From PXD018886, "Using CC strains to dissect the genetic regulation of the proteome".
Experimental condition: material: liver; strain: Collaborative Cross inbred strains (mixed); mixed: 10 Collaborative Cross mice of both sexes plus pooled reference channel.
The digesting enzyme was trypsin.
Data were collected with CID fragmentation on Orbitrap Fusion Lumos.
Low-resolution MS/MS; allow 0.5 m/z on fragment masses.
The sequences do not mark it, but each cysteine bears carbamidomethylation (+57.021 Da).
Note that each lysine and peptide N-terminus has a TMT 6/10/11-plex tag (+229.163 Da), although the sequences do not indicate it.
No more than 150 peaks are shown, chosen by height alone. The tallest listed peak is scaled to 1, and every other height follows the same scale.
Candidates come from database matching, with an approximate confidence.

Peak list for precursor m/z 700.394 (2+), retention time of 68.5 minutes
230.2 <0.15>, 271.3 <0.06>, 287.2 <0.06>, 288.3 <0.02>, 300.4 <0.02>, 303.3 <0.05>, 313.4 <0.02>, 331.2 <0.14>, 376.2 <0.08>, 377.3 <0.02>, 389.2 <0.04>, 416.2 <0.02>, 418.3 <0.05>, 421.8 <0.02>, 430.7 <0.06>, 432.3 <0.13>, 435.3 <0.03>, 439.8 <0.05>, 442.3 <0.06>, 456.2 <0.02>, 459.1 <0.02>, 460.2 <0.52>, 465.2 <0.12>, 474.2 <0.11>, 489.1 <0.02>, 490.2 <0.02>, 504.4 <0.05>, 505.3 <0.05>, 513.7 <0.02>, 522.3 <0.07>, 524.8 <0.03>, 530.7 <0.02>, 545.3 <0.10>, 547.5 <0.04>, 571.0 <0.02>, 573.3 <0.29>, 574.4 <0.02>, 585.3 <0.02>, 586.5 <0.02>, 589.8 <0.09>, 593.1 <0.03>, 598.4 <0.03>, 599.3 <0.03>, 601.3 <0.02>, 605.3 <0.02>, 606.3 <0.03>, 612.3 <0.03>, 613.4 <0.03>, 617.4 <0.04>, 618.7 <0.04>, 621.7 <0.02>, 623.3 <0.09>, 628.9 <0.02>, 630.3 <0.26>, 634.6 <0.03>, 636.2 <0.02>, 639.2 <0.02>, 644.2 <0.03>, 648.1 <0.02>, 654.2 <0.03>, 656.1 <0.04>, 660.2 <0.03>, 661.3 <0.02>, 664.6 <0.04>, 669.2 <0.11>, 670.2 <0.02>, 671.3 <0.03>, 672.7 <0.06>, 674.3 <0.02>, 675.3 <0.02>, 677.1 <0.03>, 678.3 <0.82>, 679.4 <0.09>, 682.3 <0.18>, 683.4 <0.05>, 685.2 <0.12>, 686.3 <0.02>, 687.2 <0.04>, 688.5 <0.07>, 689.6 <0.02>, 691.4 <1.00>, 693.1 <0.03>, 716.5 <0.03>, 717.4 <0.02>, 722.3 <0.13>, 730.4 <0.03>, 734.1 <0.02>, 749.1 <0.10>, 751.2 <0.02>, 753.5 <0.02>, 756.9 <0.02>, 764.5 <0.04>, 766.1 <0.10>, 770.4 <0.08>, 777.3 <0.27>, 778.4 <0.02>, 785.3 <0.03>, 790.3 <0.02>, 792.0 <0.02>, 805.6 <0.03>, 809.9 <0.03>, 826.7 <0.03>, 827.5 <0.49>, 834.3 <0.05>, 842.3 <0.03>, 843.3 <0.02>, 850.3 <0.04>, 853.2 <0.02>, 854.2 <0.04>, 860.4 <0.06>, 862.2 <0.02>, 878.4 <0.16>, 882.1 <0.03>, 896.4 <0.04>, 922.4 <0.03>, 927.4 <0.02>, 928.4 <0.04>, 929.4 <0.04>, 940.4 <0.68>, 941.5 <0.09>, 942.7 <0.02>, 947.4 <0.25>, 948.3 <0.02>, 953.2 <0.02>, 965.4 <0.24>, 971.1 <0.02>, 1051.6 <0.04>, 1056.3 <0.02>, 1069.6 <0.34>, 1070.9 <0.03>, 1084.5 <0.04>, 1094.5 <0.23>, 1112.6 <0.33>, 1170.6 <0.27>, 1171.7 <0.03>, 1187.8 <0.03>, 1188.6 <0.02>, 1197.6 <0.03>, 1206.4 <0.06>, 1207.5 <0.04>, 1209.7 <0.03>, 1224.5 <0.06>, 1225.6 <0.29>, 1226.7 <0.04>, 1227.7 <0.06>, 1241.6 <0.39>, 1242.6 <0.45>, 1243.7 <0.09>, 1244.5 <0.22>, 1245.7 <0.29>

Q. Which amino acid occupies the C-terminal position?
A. It is arginine (R).

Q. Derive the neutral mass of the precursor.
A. In daltons, 1398.773, from (m/z − 1.00728) × 2.

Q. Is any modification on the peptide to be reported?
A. None.

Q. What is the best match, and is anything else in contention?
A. TELGFTSFIR
Probability: 0.99

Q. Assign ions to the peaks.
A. 331.2 b1; 432.3 a2; 460.2 b2; 505.3 y4-NH3; 522.3 y4; 545.3 a3; 573.3 b3; 574.4 b3 iso1; 605.3 y5-H2O; 606.3 y5-NH3; 612.3 b4-H2O; 623.3 y5; 630.3 b4; 691.4 p-H2O^2; 770.4 y6; 777.3 b5; 778.4 b5 iso1; 827.5 y7; 860.4 b6-H2O; 878.4 b6; 940.4 y8; 941.5 y8 iso1; 947.4 b7-H2O; 948.3 b7-H2O iso1; 965.4 b7; 1051.6 y9-H2O; 1069.6 y9; 1094.5 b8-H2O; 1112.6 b8; 1225.6 b9; 1226.7 b9 iso1